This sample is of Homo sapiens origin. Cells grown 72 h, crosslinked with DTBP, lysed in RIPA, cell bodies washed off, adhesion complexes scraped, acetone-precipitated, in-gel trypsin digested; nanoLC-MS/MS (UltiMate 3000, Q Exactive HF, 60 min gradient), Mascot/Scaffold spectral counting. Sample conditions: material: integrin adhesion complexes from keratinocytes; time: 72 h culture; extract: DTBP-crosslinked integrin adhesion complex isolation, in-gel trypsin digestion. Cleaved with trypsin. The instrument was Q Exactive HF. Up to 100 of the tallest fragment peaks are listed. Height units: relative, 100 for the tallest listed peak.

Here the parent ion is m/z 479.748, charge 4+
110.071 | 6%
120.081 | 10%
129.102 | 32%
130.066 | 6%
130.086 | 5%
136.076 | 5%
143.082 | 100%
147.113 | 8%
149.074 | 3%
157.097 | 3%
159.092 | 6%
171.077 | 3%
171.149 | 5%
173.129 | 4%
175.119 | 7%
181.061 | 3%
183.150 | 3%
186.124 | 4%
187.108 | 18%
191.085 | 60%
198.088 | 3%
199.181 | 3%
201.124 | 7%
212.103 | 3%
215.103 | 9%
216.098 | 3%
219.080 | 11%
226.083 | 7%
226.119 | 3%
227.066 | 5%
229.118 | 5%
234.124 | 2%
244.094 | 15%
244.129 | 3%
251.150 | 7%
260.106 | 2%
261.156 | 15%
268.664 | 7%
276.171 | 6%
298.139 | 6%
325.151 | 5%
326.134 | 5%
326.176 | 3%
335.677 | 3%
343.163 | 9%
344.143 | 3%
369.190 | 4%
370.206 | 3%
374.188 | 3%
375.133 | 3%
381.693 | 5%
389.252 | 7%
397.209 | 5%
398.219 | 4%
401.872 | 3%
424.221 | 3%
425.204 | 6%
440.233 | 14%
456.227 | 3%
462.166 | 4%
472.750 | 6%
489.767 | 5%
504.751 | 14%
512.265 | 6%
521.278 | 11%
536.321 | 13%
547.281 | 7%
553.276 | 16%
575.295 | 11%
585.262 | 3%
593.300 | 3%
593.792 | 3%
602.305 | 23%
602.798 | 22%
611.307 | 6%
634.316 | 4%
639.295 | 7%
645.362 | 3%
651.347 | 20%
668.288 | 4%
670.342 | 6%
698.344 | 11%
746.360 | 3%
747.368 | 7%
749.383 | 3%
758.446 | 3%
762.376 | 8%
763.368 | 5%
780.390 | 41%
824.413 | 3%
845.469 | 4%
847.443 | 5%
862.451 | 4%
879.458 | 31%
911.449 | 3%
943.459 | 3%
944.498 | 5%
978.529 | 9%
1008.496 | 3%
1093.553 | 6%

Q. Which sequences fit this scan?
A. IHFNWLPPSGKPM(+15.99)GYR
Assignment confidence: 0.99

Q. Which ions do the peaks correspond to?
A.
m/z 175.119: y1
m/z 639.295: y5
m/z 824.413: y7
m/z 911.449: y8
m/z 456.227: y8++
m/z 1008.496: y9
m/z 504.751: y9++
m/z 553.276: y10++
m/z 369.190: y10+++
m/z 251.150: b2
m/z 398.219: b3
m/z 512.265: b4
m/z 698.344: b5
m/z 575.295: b10++
m/z 847.443: y8-CH4SO
m/z 944.498: y9-CH4SO
m/z 472.750: y9-CH4SO++
m/z 521.278: y10-CH4SO++
m/z 397.209: b6-H2O++
m/z 110.071: immonium H
m/z 120.081: immonium F
m/z 136.076: immonium Y
m/z 159.092: immonium W

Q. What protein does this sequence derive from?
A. Integrin beta-4 (ITGB4, P16144), residues 1143 to 1158.

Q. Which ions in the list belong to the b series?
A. b2, b3, b4, b5 and b10.

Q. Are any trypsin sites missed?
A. It has none.